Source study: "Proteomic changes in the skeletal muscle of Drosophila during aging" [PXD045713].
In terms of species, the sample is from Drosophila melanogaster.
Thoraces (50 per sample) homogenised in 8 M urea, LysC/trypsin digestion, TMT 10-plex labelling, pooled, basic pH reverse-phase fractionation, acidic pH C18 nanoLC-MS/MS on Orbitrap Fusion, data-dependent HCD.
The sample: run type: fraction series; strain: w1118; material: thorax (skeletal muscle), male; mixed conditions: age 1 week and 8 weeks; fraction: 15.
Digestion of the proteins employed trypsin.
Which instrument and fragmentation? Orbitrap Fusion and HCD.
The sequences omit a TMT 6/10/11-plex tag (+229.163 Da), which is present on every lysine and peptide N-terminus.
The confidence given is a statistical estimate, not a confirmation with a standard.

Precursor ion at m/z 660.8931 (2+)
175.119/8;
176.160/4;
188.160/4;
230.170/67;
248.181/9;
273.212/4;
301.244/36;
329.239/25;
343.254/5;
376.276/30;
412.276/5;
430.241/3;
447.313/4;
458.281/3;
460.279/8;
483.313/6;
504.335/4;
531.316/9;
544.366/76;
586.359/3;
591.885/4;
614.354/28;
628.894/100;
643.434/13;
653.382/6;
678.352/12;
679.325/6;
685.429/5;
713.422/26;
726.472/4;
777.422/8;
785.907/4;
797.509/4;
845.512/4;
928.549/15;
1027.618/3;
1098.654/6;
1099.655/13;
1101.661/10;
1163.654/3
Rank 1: VMAM(ox)VPAK
Confidence in the match: almost certain
Modifications: oxidation on M4; Chemical formula: C53[13C]8H107N11[15N]2O14S2; Theoretical neutral mass: 1319.7711 Da; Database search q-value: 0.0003; Measured neutral mass: 1319.772 Da
Ions assigned:
y1	376.28
y2	447.31
y3	544.37
y4	643.43
b1	329.24
b2	460.28
b3	531.32
b4	678.35
b5	777.42
y5-CH4SO	726.47
y6-CH4SO	797.51
y7-CH4SO	928.55
b4-CH4SO	614.35
b5-CH4SO	713.42
a1	301.24
precursor-CH4SO²⁺	628.89
intact tag	230.17